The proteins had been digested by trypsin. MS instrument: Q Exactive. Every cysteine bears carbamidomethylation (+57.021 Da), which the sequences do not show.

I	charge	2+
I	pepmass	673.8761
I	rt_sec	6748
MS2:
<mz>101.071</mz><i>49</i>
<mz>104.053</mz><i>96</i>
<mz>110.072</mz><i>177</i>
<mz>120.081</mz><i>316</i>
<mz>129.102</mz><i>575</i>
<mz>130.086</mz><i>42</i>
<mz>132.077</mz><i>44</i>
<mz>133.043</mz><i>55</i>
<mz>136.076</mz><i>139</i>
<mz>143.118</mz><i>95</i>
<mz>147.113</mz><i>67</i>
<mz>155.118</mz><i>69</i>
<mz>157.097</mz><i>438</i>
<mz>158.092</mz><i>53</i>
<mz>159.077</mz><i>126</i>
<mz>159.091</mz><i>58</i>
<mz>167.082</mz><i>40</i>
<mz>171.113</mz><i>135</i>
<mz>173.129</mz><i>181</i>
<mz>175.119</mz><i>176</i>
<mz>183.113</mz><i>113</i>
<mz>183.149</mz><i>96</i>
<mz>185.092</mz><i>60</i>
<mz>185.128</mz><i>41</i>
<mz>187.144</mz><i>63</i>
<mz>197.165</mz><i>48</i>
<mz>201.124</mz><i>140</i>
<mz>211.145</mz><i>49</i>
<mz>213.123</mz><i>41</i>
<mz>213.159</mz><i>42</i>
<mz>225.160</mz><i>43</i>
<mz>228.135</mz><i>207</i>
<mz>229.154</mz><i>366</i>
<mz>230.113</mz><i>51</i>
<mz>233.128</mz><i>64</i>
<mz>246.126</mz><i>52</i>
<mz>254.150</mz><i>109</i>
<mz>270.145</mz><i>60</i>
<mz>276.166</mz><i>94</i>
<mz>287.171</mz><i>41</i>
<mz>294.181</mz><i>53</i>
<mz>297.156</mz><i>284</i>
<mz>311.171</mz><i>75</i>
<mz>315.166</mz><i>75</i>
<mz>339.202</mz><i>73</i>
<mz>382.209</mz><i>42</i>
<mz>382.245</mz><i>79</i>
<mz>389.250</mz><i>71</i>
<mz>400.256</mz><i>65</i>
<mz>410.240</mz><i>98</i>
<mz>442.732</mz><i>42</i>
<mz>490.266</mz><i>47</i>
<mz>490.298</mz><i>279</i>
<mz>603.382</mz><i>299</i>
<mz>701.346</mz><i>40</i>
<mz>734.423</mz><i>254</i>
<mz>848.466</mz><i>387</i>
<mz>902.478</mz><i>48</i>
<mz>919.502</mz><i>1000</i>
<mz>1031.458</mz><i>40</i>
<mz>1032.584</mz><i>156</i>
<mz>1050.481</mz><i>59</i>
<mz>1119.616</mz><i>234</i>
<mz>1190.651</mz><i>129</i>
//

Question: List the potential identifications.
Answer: GVASIANMLTITR
Certainty: 99%
Lower-ranked matches: -

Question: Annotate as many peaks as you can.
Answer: 104.053 (Imm-M) | 129.102 (a2+) | 143.118 (int(VA-CO)) | 157.097 (b2+) | 158.092 (y1-NH3+) | 159.077 (int(AS)) | 171.113 (int(VA)) | 173.129 (int(SI-CO)) | 175.119 (y1+) | 183.113 (int(SI-H2O)) | 185.128 (int(IA)) | 201.124 (int(SI)) | 228.135 (b3+) | 276.166 (y2+) | 287.171 (a4+) | 297.156 (b4-H2O+) | 315.166 (b4+) | 389.250 (y3+) | 410.240 (b5-H2O+) | 490.298 (y4+) | 603.382 (y5+) | 734.423 (y6+) | 848.466 (y7+) | 902.478 (y8-NH3+) | 919.502 (y8+) | 1032.584 (y9+) | 1119.616 (y10+) | 1190.651 (y11+)

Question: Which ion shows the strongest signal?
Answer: The peak at m/z 919.502 comes from y8+, that is, the last 8 residues (ANMLTITR), charge 1+.

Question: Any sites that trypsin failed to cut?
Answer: Count: 0.

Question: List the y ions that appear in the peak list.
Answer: y1, y2, y3, y4, y5, y6, y7, y8, y9, y10 and y11.

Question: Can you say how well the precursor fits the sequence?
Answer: The m/z should be 673.8767 in theory, so the error is -0.8 ppm.